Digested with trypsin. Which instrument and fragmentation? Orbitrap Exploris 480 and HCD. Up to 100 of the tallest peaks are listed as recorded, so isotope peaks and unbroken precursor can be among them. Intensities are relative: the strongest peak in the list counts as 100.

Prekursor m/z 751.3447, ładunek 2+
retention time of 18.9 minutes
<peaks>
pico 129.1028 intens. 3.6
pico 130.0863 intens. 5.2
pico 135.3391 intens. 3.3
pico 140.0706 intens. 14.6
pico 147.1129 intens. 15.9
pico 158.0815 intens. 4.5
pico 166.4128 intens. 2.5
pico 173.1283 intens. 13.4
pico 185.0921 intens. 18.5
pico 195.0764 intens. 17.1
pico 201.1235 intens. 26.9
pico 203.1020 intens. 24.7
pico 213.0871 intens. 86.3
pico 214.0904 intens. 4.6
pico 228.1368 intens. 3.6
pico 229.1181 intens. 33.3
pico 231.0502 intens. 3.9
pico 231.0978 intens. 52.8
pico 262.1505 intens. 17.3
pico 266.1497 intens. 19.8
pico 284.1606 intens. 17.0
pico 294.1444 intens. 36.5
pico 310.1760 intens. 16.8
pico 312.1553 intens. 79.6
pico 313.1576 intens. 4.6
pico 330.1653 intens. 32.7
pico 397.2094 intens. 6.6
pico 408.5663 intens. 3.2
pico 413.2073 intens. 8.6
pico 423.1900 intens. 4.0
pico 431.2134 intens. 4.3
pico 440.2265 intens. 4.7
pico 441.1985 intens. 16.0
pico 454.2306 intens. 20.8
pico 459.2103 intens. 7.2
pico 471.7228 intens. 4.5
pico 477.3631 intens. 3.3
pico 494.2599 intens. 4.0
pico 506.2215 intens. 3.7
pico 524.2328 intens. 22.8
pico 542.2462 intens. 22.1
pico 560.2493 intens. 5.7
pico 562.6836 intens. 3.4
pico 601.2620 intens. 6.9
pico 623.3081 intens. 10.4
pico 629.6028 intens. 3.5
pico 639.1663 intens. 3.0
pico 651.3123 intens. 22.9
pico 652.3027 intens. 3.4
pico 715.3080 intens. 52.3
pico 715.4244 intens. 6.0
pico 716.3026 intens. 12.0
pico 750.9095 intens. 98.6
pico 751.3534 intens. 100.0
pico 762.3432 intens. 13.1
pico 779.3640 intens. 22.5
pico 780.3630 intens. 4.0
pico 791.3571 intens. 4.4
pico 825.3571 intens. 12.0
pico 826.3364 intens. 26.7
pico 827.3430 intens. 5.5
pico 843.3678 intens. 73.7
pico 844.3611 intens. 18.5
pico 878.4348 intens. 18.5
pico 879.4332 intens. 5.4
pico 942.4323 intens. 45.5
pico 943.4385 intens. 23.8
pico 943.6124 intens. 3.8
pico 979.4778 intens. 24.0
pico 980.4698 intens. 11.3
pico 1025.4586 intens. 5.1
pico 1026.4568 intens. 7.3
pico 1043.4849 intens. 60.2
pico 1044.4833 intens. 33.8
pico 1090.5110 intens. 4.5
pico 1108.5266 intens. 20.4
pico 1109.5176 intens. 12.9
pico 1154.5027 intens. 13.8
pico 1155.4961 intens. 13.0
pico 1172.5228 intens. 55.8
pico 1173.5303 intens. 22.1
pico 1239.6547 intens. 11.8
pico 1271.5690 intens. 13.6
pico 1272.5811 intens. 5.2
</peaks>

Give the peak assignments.
129.1028: y1-H2O, 130.0863: y1-NH3, 147.1129: y1, 173.1283: internal-TV-CO, 201.1235: internal-TV, 203.1020: a2, 213.0871: b2-H2O, 214.0904: b2-H2O M+1, 229.1181: internal-VE, 231.0978: b2, 310.1760: y2, 312.1553: b3-H2O, 313.1576: b3-H2O M+1, 330.1653: b3, 397.2094: y3, 431.2134: a4, 441.1985: b4-H2O, 454.2306: y4, 459.2103: b4, 471.7228: y8^2+, 542.2462: b5-H2O, 560.2493: b5, 601.2620: y5, 651.3123: y6-CH4SO, 715.3080: y6, 779.3640: y7-CH4SO, 780.3630: y7-CH4SO M+1, 825.3571: y7-H2O, 826.3364: y7-NH3, 827.3430: y7-NH3 M+1, 843.3678: y7, 878.4348: y8-CH4SO, 879.4332: y8-CH4SO M+1, 942.4323: y8, 943.4385: y8 M+1, 1025.4586: y9-H2O, 1026.4568: y9-NH3, 1043.4849: y9, 1044.4833: y9 M+1, 1108.5266: y10-CH4SO, 1154.5027: y10-H2O, 1155.4961: y10-H2O M+1, 1172.5228: y10, 1173.5303: y10 M+1

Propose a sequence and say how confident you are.
ETVETVQNM[Oxidation]GSYK
Confidence: 0.99

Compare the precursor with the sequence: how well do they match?
Referenced to the computed m/z of 751.3456, the error is -1.2 ppm.

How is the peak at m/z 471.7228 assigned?
That peak, m/z 471.7228, is y8^2+: the last 8 residues (VQNMGSYK), charge 2+.

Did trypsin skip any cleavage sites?
Zero.